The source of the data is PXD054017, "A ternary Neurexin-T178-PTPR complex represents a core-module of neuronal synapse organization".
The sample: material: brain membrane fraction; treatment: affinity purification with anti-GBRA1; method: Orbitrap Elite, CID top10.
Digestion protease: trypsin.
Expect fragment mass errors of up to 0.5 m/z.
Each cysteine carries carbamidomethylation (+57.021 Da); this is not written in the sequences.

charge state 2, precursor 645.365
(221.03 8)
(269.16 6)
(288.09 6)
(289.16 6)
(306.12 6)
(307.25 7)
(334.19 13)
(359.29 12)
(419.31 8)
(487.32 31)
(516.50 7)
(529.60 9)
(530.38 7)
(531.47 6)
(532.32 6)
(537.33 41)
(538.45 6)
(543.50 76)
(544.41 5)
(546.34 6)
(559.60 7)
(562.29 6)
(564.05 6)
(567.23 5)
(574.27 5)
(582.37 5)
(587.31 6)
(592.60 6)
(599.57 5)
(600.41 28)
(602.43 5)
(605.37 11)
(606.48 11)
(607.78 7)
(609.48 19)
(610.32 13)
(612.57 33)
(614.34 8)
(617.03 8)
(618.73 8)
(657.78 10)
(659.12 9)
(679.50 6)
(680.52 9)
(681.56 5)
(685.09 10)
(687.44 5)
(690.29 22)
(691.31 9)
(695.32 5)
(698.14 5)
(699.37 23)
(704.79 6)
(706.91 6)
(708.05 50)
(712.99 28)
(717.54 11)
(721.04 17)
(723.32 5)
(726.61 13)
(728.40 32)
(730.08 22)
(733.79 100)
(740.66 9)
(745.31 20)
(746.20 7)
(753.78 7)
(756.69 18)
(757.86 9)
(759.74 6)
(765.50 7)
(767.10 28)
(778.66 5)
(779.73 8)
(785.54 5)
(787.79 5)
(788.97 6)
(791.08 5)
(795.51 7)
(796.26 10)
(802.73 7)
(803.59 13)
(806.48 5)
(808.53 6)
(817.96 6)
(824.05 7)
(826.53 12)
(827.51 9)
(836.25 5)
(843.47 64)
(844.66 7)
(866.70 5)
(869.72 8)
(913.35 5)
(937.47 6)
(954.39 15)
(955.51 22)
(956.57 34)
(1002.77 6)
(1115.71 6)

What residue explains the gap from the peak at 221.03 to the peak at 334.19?
The step is 113.16; leucine or isoleucine (L/I) has residue mass 113.08 and matches it.

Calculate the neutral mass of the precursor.
1288.715 Da, found by subtracting 1.00728 from the m/z and multiplying the difference by 2.

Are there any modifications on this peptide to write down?
No, none to report.

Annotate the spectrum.
359.29 → y3+ +ALR
487.32 → y4+ +Q
600.41 → y5+ +I
728.40 → y6+ +Q
843.47 → y7+ +D
956.57 → y8+ +L
221.03 → b2+ +YG
334.19 → b3+ +L
562.29 → b5+ +LD
690.29 → b6+ +Q
803.59 → b7+ +I
1115.71 → b10+ +QAL
582.37 → y5-H2O+
306.12 → a3+
419.31 → a4+
691.31 → b6+ isotope
844.66 → y7+ isotope

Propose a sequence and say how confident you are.
1. YGLLDQIQALR [99%]

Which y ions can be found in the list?
y3, y4, y5, y6, y7 and y8.

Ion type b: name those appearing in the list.
b2, b3, b5, b6, b7 and b10.

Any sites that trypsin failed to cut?
Count: 0.

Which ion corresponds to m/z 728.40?
m/z 728.40 is due to y6+, that is, the last 6 residues (QIQALR), charge 1+.